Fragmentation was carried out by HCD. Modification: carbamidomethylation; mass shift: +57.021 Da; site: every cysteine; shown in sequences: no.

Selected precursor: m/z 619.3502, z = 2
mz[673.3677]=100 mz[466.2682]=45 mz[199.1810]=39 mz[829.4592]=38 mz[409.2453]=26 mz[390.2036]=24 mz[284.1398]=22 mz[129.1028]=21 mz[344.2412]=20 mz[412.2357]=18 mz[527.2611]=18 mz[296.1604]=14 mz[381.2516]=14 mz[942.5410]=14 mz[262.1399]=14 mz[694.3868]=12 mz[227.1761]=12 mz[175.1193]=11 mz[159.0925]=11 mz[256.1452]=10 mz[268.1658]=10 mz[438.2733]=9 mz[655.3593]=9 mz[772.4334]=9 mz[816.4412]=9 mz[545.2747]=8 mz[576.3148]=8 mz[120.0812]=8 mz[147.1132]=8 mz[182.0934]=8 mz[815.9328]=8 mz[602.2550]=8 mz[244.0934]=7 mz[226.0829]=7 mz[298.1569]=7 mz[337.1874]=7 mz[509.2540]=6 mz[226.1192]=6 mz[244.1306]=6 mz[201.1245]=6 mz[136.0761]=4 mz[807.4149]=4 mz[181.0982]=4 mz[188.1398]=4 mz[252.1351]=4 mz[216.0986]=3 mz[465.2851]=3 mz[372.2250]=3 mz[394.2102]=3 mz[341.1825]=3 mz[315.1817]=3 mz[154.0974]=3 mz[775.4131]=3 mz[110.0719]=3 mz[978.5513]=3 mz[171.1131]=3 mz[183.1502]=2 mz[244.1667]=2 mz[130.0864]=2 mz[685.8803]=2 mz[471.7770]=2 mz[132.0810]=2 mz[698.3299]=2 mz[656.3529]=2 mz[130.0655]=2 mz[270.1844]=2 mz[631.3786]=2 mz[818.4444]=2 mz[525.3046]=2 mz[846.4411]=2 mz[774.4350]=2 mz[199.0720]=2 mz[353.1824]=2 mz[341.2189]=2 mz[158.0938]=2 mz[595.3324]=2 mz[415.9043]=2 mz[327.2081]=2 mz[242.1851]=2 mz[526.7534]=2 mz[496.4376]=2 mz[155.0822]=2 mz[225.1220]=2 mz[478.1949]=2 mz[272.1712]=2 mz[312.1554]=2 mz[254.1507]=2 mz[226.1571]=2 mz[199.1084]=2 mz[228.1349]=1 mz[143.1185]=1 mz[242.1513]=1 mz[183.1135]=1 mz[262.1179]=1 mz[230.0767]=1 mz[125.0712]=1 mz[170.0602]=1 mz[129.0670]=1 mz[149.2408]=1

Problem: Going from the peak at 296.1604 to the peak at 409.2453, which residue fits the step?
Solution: The peaks are 113.0849 apart, matching leucine or isoleucine (L/I) with residue mass 113.0841.

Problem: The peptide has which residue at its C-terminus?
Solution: Lysine, K.

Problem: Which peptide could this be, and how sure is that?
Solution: [Gln->pyro-Glu]-QAILGVPWKDK (high, 99%)

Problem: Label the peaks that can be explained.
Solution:
y5 673.3677
b5 466.2682
int IL-CO 199.1810
y7 829.4592
b4 409.2453
int PW 284.1398
y1-H2O 129.1028
int PWK 412.2357
int PWKD 527.2611
b3 296.1604
a4 381.2516
y8 942.5410
y2 262.1399
int IL 227.1761
immonium W 159.0925
int PW-CO 256.1452
a3 268.1658
a5 438.2733
y5-H2O 655.3593
y6 772.4334
y4 576.3148
y1 147.1132
y5++ 337.1874
y2-H2O 244.1306
y3-H2O 372.2250
int WK 315.1817
int LG 171.1131
y1-NH3 130.0864
y8++ 471.7770
a2 155.0822
int GVP 254.1507
int LG-CO 143.1185

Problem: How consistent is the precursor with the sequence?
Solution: We calculate m/z 619.3506, so the error is -0.7 ppm.

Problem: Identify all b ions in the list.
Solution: b3, b4 and b5.

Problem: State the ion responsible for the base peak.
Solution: m/z 673.3677 is y5: the last 5 residues (PWKDK), charge 1+.